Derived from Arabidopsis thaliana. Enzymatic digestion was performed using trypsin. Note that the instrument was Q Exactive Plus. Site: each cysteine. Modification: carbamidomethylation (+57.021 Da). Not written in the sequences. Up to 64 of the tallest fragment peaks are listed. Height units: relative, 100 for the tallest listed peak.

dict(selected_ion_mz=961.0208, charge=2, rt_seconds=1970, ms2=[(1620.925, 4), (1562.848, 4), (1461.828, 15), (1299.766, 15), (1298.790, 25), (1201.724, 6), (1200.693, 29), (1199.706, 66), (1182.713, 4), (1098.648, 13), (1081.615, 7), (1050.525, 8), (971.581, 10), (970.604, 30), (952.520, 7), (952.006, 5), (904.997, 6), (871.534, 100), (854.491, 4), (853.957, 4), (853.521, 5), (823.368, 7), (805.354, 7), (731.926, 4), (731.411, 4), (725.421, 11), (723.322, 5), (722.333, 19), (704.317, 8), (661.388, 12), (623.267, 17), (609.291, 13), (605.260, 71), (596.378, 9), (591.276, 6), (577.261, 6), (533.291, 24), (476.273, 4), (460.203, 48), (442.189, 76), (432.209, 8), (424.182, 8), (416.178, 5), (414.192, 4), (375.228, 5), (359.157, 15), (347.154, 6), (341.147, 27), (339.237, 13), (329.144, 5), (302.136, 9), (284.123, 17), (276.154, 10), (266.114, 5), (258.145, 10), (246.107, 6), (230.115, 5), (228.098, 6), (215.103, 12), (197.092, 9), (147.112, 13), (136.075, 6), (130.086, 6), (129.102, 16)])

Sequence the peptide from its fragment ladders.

The neutral mass calculated from the precursor m/z 961.0208 and charge 2+ is 1920.027 Da.

The y ions, taken from the C-terminus, build up from water plus a proton (19.018):
y1 147.112: +128.094 = K
y2 276.154: +129.042 = E
y3 375.228: +99.074 = V
y4 476.273: +101.045 = T
y5 533.291: +57.018 = G
y6 661.388: +128.097 = K
y8 871.534: +210.146 = possibly L/I + P
y9 970.604: +99.070 = V
y10 1098.648: +128.044 = Q
y11 1199.706: +101.058 = T
y12 1298.790: +99.084 = V
What remains between the final y ion and the whole peptide (MH+)? 622.24 = a gap of unknown composition

Reading the b ions from the N-terminus, with a proton (1.007) as the start:
b2 215.103: +214.096 = possibly D + V
b3 302.136: +87.033 = S
b4 359.157: +57.021 = G
b5 460.203: +101.046 = T
b6 623.267: +163.064 = Y
b7 722.333: +99.066 = V
b8 823.368: +101.035 = T

Sequence with mass gaps: {214.096}SGTYVTQV{210.146}KGTVEK.

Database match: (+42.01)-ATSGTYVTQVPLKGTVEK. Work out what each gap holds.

214.096 = (+42.01)-AT (calculated 214.095)
210.146 = PL (calculated 210.137)
Its calculated mass is 1920.020 Da, and the precursor gives 1920.027.

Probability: 99%
Peak identities:
ion	m/z
y1+	147.112
y2+	276.154
y3+	375.228
y4+	476.273
y5+	533.291
y6+	661.388
y8+	871.534
y9+	970.604
y10+	1098.648
y11+	1199.706
y12+	1298.790
y13+	1461.828
y13++	731.411
y16++	853.957
b2+	215.103
b3+	302.136
b4+	359.157
b5+	460.203
b6+	623.267
b7+	722.333
b8+	823.368
b10+	1050.525
y1-H2O+	129.102
y1-NH3+	130.086
y2-H2O+	258.145
y8-H2O+	853.521
y8-NH3+	854.491
y10-NH3+	1081.615
b2-H2O+	197.092
b3-H2O+	284.123
b4-H2O+	341.147
b5-H2O+	442.189
b6-H2O+	605.260
b7-H2O+	704.317
a5+	432.209
p-H2O++	952.006
p-NH3++	952.520
int. TSG-H2O	228.098
int. TQ	230.115
int. TSG	246.107
int. PLK	339.237
int. TSGT	347.154
int. PLKGTV	596.378
Y immonium	136.075